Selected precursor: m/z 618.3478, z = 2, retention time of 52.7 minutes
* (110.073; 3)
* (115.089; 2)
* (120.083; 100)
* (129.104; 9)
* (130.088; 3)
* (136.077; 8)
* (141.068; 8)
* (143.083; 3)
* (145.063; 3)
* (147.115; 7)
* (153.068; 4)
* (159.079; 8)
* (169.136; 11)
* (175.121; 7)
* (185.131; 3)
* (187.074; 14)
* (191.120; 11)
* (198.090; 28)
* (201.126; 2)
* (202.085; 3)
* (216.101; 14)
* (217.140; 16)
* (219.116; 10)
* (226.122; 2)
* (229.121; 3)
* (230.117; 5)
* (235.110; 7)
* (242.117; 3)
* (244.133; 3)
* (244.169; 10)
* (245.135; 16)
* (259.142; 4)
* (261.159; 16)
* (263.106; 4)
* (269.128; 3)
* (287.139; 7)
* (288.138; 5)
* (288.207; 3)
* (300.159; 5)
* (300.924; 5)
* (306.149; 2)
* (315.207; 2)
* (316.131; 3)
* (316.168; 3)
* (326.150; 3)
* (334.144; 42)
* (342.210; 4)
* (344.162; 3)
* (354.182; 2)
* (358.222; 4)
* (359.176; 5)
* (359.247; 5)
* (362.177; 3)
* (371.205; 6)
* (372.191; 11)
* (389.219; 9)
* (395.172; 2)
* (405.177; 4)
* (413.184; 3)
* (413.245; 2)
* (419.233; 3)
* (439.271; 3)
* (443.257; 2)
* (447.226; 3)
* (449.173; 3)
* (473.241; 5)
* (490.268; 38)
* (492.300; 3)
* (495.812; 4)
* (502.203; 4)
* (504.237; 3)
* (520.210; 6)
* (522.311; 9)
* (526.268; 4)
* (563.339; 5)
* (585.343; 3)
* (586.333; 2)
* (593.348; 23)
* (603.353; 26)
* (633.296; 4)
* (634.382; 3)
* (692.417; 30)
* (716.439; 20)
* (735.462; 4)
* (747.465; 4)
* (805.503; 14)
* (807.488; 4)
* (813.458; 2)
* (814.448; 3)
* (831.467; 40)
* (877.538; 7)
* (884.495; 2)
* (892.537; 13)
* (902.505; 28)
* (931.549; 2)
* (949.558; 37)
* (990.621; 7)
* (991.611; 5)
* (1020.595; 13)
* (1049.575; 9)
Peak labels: 175.121: y1, 288.207: y2, 359.247: y3, 522.311: y4, 593.348: y5, 692.417: y6, 805.503: y7, 892.537: y8, 949.558: y9, 1020.595: y10, 145.063: b2, 216.101: b3, 287.139: b4, 344.162: b5, 931.549: y9-H2O, 198.090: b3-H2O, 269.128: b4-H2O, 326.150: b5-H2O, 413.184: b6-H2O, 526.268: b7-H2O, 259.142: a4, 316.168: a5, 230.117: internal SAA, 306.149: internal AYA, 419.233: internal AYAL, 136.077: imm(Y)
Match: GSAAGSLVAYALR [very high]
Mods: none
Molecular formula: C54H90N16O17
Calculated monoisotopic mass: 1234.6670 Da
Precursor mass error: +11.4 ppm
Explained intensity: 28%
Precursor neutral mass: 1234.681 Da
Residues the ladder does not order: G1-S2
Likely also present: ADFADLLTQNK/2 at m/z 618.33, with 147.115: y1, 187.074: b2, 261.159: y2, 334.144: b3, 389.219: y3, 490.268: y4, 520.210: b5, 603.353: y5, 633.296: b6, 716.439: y6, 831.467: y7, 902.505: y8, 1049.575: y9

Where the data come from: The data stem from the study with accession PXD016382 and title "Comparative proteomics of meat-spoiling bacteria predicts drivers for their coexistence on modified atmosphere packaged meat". Sample conditions: material: bacterial cells; medium: meat simulation medium; time: exponential growth phase. Digestion protease: trypsin. The instrument was Q Exactive HF-X, and the fragmentation method was HCD.